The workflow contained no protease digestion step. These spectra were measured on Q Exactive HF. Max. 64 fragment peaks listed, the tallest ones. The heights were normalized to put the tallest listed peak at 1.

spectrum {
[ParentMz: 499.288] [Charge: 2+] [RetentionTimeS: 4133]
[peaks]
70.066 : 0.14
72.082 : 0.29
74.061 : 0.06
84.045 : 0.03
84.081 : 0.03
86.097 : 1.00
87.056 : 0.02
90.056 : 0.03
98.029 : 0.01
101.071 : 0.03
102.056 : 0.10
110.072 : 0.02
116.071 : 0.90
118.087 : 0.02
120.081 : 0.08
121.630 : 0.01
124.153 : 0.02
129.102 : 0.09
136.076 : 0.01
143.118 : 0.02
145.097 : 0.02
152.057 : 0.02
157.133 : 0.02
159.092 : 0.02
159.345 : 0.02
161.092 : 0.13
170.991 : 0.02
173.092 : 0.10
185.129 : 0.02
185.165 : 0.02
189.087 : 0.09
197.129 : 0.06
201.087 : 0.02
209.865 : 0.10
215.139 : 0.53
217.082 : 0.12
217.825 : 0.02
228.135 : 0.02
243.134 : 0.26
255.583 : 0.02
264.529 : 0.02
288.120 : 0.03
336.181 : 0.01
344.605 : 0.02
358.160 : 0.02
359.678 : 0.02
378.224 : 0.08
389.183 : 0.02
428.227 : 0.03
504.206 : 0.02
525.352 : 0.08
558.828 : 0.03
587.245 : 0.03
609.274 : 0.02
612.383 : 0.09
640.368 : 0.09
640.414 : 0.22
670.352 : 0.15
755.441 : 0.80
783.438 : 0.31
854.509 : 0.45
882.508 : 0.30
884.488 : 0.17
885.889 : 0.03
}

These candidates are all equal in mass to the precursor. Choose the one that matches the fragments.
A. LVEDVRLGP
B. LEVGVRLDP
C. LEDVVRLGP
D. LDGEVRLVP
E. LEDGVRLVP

E, namely LEDGVRLVP. Counting the matched b and y ions gives 4 for A, 6 for B, 9 for C, 6 for D and 11 for E.

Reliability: 99%
Fragment ions: 70.066 = imm P, 72.082 = imm V, 84.045 = imm E-H2O, 86.097 = imm L/I, 102.056 = imm E, 116.071 = y1, 197.129 = y2-H2O, 215.139 = y2, 243.134 = b2, 358.160 = b3, 378.224 = y7++, 428.227 = int. DGVR, 640.414 = y6, 670.352 = b6, 755.441 = y7, 783.438 = b7, 854.509 = a8, 882.508 = b8, 884.488 = y8